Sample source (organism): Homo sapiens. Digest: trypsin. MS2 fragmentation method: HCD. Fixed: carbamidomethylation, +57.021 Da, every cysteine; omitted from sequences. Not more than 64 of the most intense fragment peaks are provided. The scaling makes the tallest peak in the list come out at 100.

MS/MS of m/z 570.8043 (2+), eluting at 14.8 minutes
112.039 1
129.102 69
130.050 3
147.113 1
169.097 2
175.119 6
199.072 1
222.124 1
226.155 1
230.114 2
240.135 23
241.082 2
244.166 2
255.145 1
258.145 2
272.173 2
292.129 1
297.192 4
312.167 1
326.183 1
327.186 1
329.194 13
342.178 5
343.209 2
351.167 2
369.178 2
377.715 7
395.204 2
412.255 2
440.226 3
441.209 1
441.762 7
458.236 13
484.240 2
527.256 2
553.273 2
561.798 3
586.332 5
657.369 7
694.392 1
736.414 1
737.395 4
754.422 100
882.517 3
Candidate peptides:
- [+43.0058]-SQKPAKEGPR (0.90)
Modifications: carbamylation on the N-terminus; Elemental formula: C47H81N17O16; Calculated monoisotopic mass: 1139.6047 Da; Precursor error: -9.3 ppm; Protein: Myelin-associated oligodendrocyte basic protein (MOBP, Q13875); Residues: 2-11; Taxon: Homo sapiens; Neutral mass: 1139.594 Da
Peaks accounted for:
754.422 → y7
240.135 → int. KE-H2O
458.236 → y4
329.194 → y3
377.715 → y7++
441.762 → y8++
657.369 → y6
175.119 → y1
586.332 → y5
297.192 → int. KPA
737.395 → y7-NH3
440.226 → y4-H2O
882.517 → y8
258.145 → int. KE
272.173 → y2
169.097 → int. PA
255.145 → y2-NH3
226.155 → int. KP
736.414 → y7-H2O
441.209 → y4-NH3
312.167 → y3-NH3